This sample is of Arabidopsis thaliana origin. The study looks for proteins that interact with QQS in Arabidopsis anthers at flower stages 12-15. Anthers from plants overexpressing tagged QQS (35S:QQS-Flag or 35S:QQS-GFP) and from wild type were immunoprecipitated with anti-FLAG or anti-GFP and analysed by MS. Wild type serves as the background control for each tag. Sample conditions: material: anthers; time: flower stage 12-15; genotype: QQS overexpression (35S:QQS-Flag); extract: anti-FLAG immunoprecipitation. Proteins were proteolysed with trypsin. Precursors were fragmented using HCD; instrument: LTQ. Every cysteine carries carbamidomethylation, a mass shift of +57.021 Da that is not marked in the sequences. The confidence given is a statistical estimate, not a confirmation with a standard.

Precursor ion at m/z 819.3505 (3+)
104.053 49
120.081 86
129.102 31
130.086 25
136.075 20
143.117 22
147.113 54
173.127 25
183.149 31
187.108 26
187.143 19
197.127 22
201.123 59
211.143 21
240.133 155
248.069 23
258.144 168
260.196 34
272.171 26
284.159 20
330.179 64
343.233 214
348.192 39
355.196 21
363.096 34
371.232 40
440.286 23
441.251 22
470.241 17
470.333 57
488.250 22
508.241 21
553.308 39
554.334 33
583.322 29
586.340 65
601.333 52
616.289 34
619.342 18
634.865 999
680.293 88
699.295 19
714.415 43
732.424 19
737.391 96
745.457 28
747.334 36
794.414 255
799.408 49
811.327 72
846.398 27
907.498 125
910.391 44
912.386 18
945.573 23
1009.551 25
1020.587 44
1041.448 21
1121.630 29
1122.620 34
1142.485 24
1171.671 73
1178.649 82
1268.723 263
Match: CSDFSTTIDSSLTMVMGDDM[Oxidation]VK
Posterior probability: 90%
Mods: oxidation on M20
Intensity explained: 16%
Neutral mass: 2455.030 Da
Marked peaks:
ion	m/z
Imm-M	104.053
Imm-F	120.081
y1-H2O	129.102
y1-NH3	130.086
y1	147.113
b2	248.069
b3	363.096
y4	508.241
y6-CH4SO	616.289
y6	680.293
y7-CH4SO	747.334
y7	811.327
y8-CH4SO	846.398
y8	910.391
b8	912.386
y9	1041.448
y10	1142.485
Probably mixed in: LSGLPPETVFQPLLK [z=2] - b2 201.123, b3 258.144, y2 260.196, y4 470.333, y6 745.457, y8 945.573, y10 1171.671, y11 1268.723